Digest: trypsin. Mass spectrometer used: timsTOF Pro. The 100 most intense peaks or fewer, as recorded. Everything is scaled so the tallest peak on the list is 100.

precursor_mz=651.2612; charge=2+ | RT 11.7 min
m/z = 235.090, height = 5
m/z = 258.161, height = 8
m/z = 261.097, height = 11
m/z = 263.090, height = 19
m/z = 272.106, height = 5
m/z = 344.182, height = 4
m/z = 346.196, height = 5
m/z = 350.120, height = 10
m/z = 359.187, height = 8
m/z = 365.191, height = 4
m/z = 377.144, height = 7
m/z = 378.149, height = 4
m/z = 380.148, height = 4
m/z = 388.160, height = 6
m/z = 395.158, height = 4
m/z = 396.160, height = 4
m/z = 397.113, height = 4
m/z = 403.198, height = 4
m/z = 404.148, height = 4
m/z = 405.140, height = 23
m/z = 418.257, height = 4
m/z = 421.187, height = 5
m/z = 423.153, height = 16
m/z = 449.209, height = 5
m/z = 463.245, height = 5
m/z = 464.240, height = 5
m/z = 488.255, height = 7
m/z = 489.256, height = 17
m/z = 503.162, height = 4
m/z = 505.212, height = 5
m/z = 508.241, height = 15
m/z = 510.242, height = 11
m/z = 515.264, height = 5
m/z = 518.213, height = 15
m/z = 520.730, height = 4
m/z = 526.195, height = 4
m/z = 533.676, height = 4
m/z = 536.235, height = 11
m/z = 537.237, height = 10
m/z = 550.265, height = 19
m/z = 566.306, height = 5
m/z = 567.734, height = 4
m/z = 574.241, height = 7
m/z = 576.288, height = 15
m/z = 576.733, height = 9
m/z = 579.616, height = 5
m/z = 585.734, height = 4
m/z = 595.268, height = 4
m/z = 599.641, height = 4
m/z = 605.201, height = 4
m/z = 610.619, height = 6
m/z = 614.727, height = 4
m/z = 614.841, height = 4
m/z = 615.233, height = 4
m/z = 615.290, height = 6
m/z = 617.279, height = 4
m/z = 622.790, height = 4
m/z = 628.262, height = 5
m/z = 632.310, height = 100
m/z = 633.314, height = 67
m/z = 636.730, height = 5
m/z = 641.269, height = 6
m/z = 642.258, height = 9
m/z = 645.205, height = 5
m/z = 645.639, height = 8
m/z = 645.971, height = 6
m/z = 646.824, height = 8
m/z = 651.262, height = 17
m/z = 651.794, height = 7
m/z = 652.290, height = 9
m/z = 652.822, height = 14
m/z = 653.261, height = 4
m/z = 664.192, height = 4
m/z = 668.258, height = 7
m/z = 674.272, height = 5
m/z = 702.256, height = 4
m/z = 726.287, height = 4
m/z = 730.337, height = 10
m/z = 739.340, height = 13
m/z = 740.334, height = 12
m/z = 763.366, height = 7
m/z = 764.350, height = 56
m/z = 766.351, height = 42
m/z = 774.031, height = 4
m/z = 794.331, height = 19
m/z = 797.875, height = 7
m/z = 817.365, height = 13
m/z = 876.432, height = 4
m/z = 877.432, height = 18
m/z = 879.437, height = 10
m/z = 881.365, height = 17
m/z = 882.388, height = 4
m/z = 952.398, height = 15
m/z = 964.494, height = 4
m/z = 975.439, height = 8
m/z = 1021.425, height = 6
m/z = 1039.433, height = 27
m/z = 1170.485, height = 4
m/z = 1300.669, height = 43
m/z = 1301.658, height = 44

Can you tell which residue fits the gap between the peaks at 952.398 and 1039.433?
The gap is 87.035, which matches serine (S), residue mass 87.032.

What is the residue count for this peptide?
Residue count: 11.

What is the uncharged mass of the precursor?
1300.508 Da, calculated as (m/z − 1.00728) × 2.

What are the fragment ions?
550.265 (y4), 794.331 (y6 +DE), 881.365 (y7 +S), 952.398 (y8 +A), 1039.433 (y9 +S), 1170.485 (y10 +M), 585.734 (y10²⁺), 263.090 (b2 +MM), 350.120 (b3 +S), 730.337 (y6-CH4SO), 817.365 (y7-CH4SO), 975.439 (y9-CH4SO), 1021.425 (y9-H2O), 576.733 (y10-H2O²⁺), 605.201 (b6-H2O), 235.090 (a2), 642.258 (prec-H2O²⁺), 651.262 (prec²⁺)

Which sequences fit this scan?
MMSASDELM(ox)DR (confidence 99%)
Further peaks fit a co-eluting peptide: GDSYIMGSAANGR [z=2] - 423.153 (b4), 488.255 (y5), 536.235 (b5), 632.310 (y7), 876.432 (y9)